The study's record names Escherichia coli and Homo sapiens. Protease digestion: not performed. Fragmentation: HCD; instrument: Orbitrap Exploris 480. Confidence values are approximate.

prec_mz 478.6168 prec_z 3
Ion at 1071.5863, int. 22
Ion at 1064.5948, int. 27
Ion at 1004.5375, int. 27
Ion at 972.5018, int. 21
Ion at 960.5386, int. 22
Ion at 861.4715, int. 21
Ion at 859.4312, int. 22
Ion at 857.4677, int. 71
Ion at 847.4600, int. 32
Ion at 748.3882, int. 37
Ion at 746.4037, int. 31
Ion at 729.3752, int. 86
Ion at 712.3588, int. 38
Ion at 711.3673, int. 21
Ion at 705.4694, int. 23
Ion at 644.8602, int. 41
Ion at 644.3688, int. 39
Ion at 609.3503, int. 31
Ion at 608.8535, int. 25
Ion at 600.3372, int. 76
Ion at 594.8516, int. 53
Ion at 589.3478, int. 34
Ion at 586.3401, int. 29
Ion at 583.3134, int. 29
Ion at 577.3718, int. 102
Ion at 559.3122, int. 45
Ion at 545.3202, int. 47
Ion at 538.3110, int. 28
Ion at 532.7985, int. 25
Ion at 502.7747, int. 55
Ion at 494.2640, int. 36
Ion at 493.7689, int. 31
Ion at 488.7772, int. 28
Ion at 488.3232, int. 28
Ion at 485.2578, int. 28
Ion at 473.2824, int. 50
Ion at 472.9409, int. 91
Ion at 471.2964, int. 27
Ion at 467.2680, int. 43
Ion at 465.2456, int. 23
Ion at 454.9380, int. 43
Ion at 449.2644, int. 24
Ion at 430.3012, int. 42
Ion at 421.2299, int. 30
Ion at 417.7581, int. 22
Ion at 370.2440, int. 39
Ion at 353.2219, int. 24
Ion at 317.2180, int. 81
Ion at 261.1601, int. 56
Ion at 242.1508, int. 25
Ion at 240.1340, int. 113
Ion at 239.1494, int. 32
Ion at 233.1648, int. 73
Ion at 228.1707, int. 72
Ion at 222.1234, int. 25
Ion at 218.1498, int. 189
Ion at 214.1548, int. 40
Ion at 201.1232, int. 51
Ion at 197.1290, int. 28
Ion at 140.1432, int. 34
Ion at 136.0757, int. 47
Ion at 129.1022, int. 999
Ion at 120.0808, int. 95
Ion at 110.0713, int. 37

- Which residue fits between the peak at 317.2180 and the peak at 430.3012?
  The spacing of 113.0832 matches leucine or isoleucine (L/I), whose residue mass is 113.0841.

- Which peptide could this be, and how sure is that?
  KQLTEEKFIVKA
Chance of being right: 99%
Also possible: none found

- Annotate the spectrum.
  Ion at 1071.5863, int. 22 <unknown>
Ion at 1064.5948, int. 27 <y9>
Ion at 1004.5375, int. 27 <b8>
Ion at 972.5018, int. 21 <unknown>
Ion at 960.5386, int. 22 <unknown>
Ion at 861.4715, int. 21 <unknown>
Ion at 859.4312, int. 22 <unknown>
Ion at 857.4677, int. 71 <b7>
Ion at 847.4600, int. 32 <unknown>
Ion at 748.3882, int. 37 <unknown>
Ion at 746.4037, int. 31 <unknown>
Ion at 729.3752, int. 86 <b6>
Ion at 712.3588, int. 38 <b6-NH3>
Ion at 711.3673, int. 21 <b6-H2O>
Ion at 705.4694, int. 23 <y6>
Ion at 644.8602, int. 41 <y11-NH3(2+)>
Ion at 644.3688, int. 39 <y11-H2O(2+)>
Ion at 609.3503, int. 31 <b10(2+)+i>
Ion at 608.8535, int. 25 <b10(2+)>
Ion at 600.3372, int. 76 <b5>
Ion at 594.8516, int. 53 <unknown>
Ion at 589.3478, int. 34 <y10(2+)>
Ion at 586.3401, int. 29 <unknown>
Ion at 583.3134, int. 29 <b5-NH3>
Ion at 577.3718, int. 102 <y5>
Ion at 559.3122, int. 45 <b9(2+)>
Ion at 545.3202, int. 47 <unknown>
Ion at 538.3110, int. 28 <unknown>
Ion at 532.7985, int. 25 <y9(2+)>
Ion at 502.7747, int. 55 <b8(2+)>
Ion at 494.2640, int. 36 <b8-NH3(2+)>
Ion at 493.7689, int. 31 <b8-H2O(2+)>
Ion at 488.7772, int. 28 <unknown>
Ion at 488.3232, int. 28 <internal KFIV>
Ion at 485.2578, int. 28 <unknown>
Ion at 473.2824, int. 50 <y8-H2O(2+)>
Ion at 472.9409, int. 91 <parent-NH3(3+)>
Ion at 471.2964, int. 27 <b4>
Ion at 467.2680, int. 43 <unknown>
Ion at 465.2456, int. 23 <unknown>
Ion at 454.9380, int. 43 <unknown>
Ion at 449.2644, int. 24 <unknown>
Ion at 430.3012, int. 42 <y4>
Ion at 421.2299, int. 30 <unknown>
Ion at 417.7581, int. 22 <y7(2+)>
Ion at 370.2440, int. 39 <b3>
Ion at 353.2219, int. 24 <b3-NH3>
Ion at 317.2180, int. 81 <y3>
Ion at 261.1601, int. 56 <internal FI>
Ion at 242.1508, int. 25 <internal QL>
Ion at 240.1340, int. 113 <b2-NH3>
Ion at 239.1494, int. 32 <b2-H2O>
Ion at 233.1648, int. 73 <internal FI-CO>
Ion at 228.1707, int. 72 <internal VK>
Ion at 222.1234, int. 25 <unknown>
Ion at 218.1498, int. 189 <y2>
Ion at 214.1548, int. 40 <internal QL-CO>
Ion at 201.1232, int. 51 <y2-NH3>
Ion at 197.1290, int. 28 <unknown>
Ion at 140.1432, int. 34 <unknown>
Ion at 136.0757, int. 47 <unknown>
Ion at 129.1022, int. 999 <unknown>
Ion at 120.0808, int. 95 <b2-H2O(2+)>
Ion at 110.0713, int. 37 <unknown>

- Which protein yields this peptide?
  26S proteasome regulatory subunit 10B (PSMC6, P62333, Homo sapiens), residues 62 to 73.

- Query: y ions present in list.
  y2, y3, y4, y5, y6, y7, y9 and y10.

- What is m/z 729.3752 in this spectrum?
  m/z 729.3752 is labelled b6, which refers to the first 6 residues (KQLTEE), charge 1+.